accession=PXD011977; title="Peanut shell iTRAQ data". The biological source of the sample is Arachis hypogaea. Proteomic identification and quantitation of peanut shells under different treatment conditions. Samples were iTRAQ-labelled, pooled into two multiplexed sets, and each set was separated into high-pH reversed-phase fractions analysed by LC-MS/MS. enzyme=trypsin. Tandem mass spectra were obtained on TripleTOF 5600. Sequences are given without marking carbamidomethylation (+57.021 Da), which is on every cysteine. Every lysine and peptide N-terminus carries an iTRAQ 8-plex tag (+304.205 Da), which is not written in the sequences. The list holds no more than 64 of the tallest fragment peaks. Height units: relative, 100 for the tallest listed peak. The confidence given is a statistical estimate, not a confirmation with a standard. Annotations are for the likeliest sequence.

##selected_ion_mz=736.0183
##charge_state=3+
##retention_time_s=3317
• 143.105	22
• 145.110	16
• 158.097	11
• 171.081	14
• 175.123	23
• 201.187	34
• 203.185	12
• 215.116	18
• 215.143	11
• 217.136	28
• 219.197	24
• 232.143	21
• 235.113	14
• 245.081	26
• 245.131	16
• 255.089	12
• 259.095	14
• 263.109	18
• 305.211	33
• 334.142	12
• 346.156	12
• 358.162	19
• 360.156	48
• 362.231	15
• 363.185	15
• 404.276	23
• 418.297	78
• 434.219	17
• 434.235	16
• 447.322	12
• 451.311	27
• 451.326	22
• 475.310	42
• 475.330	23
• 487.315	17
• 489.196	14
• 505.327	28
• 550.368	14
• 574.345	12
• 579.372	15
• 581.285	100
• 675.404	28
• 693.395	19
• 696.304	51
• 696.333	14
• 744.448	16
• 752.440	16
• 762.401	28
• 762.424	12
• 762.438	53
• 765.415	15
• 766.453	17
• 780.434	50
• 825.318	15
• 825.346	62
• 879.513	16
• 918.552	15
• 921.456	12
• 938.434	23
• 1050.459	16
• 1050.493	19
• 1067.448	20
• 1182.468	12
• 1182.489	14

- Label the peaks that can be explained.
  y2	232.143
y3	363.185
y4	434.219
y5	581.285
y6	696.304
y7	825.346
y8	938.434
y10	1182.489
b1	418.297
b2	505.327
b4	693.395
b5	780.434
y2-NH3	215.116
y3-NH3	346.156
y9-NH3	1050.459
b2-H2O	487.315
b3-H2O	574.345
b4-H2O	675.404
b5-H2O	762.424
a5	752.440
int(DEL)	358.162
int(PFD)	360.156
int(PFDE)	489.196
whole tag	305.211

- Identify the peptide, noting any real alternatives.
  LSSTSPFDELEDFAMGR
Confidence: 0.99

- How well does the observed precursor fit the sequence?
  The m/z should be 736.0262 in theory, so the error is -10.7 ppm.

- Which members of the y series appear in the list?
  y2, y3, y4, y5, y6, y7, y8 and y10.

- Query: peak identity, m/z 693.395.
  m/z 693.395 is b4: the first 4 residues (LSST), charge 1+.

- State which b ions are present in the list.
  b1, b2, b4 and b5.